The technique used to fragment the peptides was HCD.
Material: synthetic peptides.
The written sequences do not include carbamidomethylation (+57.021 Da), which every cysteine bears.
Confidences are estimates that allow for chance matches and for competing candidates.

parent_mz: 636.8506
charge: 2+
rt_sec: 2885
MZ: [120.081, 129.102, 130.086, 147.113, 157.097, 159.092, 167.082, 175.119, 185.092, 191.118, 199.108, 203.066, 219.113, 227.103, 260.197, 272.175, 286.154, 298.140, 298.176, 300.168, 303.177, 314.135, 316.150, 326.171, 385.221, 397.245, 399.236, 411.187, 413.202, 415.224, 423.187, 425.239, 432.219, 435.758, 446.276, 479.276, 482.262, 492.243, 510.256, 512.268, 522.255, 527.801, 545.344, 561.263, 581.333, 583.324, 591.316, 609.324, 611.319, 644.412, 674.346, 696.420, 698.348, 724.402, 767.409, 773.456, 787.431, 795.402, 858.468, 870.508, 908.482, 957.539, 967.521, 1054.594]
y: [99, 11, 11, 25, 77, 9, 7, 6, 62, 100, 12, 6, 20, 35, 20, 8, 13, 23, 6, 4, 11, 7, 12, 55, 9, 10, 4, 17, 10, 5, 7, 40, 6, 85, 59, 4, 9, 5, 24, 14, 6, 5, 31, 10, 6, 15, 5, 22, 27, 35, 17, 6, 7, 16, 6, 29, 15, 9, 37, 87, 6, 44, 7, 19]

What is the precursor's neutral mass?
Taking the proton mass 1.00728 off the m/z and then multiplying by 2 gives 1271.687 Da.

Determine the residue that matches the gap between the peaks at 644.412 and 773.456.
With a residue mass of 129.043, glutamate (E) matches the gap of 129.044.

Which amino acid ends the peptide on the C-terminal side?
Lysine, K.

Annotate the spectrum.
191.118 [a2], 120.081 [imm F], 870.508 [y7], 435.758 [y7(2+)], 157.097 [int PS-CO], 185.092 [int PS], 446.276 [y3], 326.171 [int PEV], 957.539 [y8], 425.239 [int PEVV], 227.103 [int PE], 644.412 [y5], 545.344 [y4], 773.456 [y6], 611.319 [int PEVVW], 147.113 [y1], 510.256 [int PSPEV], 609.324 [int PSPEVV], 260.197 [y2], 219.113 [b2], 1054.594 [y9], 411.187 [int PSPE], 724.402 [int PEVVWL], 286.154 [int VW], 199.108 [int PE-CO], 129.102 [y1-H2O], 130.086 [y1-NH3], 413.202 [int SPEV], 385.221 [int VVW], 159.092 [imm W], 272.175 [int WL-CO], 314.135 [int SPE], 167.082 [int PS-H2O], 527.801 [y9(2+)], 300.168 [int WL], 399.236 [int VWL], 479.276 [y8(2+)]

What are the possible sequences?
AFPSPEVVWLK
Probability: 0.99
Likely interfering peptide: DSLVALLEEQR, charge 2, m/z 636.84; its peaks: 175.119 [y1], 203.066 [b2], 303.177 [y2], 316.150 [b3], 432.219 [y3], 561.263 [y4], 674.346 [y5], 787.431 [y6], 858.468 [y7]